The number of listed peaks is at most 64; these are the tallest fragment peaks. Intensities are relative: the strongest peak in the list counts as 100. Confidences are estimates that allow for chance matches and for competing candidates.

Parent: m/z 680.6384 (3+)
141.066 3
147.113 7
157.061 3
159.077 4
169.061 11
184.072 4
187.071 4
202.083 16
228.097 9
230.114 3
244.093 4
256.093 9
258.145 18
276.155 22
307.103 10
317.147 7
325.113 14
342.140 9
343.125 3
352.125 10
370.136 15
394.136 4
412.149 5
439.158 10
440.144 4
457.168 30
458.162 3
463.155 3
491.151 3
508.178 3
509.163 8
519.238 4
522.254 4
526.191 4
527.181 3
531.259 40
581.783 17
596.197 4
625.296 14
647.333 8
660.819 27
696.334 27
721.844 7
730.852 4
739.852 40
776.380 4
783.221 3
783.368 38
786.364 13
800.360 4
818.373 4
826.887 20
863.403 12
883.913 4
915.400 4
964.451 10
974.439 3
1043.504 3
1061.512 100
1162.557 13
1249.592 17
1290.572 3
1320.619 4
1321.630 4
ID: EGSNSSSAASTPTSEKQDEK (0.99)
Modified residues: none; Molecular formula: C79H130N24O39; Calculated mass: 2038.8927 Da; Precursor mass error: +0.3 ppm; Share of listed intensity explained: 79%; Cleavages seen: 17 of 19; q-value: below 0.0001; Neutral mass: 2038.893 Da
Interpreted peaks: 147.113 -> y1, 159.077 -> a2, 169.061 -> b2-H2O, 184.072 -> internal SN-H2O, 187.071 -> b2, 202.083 -> internal SN, 230.114 -> internal SAA, 244.093 -> internal QD, 256.093 -> b3-H2O, 258.145 -> y2-H2O, 276.155 -> y2, 317.147 -> internal SSAA, 370.136 -> b4-H2O, 457.168 -> b5-H2O, 519.238 -> y4, 522.254 -> y9-H2O++, 531.259 -> y9++, 581.783 -> y10++, 625.296 -> y11++, 647.333 -> y5, 660.819 -> y12++, 696.334 -> y13++, 730.852 -> y14-H2O++, 739.852 -> y14++, 776.380 -> y6, 783.368 -> y15++, 818.373 -> y16-NH3++, 826.887 -> y16++, 863.403 -> y7, 883.913 -> y17++, 964.451 -> y8, 1043.504 -> y9-H2O, 1061.512 -> y9, 1162.557 -> y10, 1249.592 -> y11, 1320.619 -> y12, 1321.630 -> y12 isotope

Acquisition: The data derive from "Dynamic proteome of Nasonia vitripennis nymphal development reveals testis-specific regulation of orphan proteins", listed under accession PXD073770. Organism of origin: Nasonia vitripennis. Enzyme: trypsin. The instrument used was Q Exactive HF.